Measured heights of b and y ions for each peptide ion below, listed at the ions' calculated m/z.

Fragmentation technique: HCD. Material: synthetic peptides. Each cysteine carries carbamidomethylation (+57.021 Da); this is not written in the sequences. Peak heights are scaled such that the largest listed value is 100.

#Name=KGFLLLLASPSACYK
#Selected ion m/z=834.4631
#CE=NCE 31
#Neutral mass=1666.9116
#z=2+
Peak m/z  Rel. Int. (%)  assignment
147.113  33  y1
186.124  11  b2
310.176  26  y2
333.192  20  b3
446.276  44  b4
470.207  36  y3
541.244  19  y4
559.360  57  b5
628.276  6  y5
672.444  49  b6
725.329  100  y6
770.416  4  y14^2
785.528  35  b7
812.361  81  y7
856.565  26  b8
883.398  99  y8
943.598  26  b9
996.482  86  y9
1109.566  76  y10
1127.682  16  b11
1198.719  10  b12
1222.650  43  y11
1335.734  15  y12
1358.750  6  b13
1521.813  4  b14
1539.824  9  y14
END

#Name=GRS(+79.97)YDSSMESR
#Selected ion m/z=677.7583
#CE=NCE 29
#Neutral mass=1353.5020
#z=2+
Peak m/z  Rel. Int. (%)  assignment
175.119  22  y1
214.130  14  b2
262.151  95  y2
381.128  17  b3
522.234  9  y4
659.219  46  b5
696.298  100  y6
811.325  35  y7
974.388  43  y8
1093.366  47  b9
END

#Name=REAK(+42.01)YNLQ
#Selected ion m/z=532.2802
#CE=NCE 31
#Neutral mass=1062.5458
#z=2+
Peak m/z  Rel. Int. (%)  assignment
147.076  72  y1
260.160  27  y2
264.150  12  b4^2
286.151  2  b2
345.682  5  b5^2
357.188  7  b3
402.704  11  b6^2
459.246  40  b7^2
527.294  72  b4
537.267  2  y4
690.357  27  b5
707.372  4  y5
804.400  100  b6
917.484  50  b7
END

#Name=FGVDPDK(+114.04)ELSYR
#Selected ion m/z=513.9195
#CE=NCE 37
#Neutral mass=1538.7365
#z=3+
Peak m/z  Rel. Int. (%)  assignment
175.119  33  y1
205.097  51  b2
304.166  9  b3
338.182  19  y2
419.193  26  b4
425.214  91  y3
512.757  3  y7^2
516.245  1  b5
538.298  100  y4
561.283  92  y8^2
618.796  5  y9^2
631.272  2  b6
667.341  85  y5
668.331  25  y10^2
909.479  29  y6
1002.453  1  b8
1024.506  33  y7
1121.559  25  y8
1236.585  6  y9
END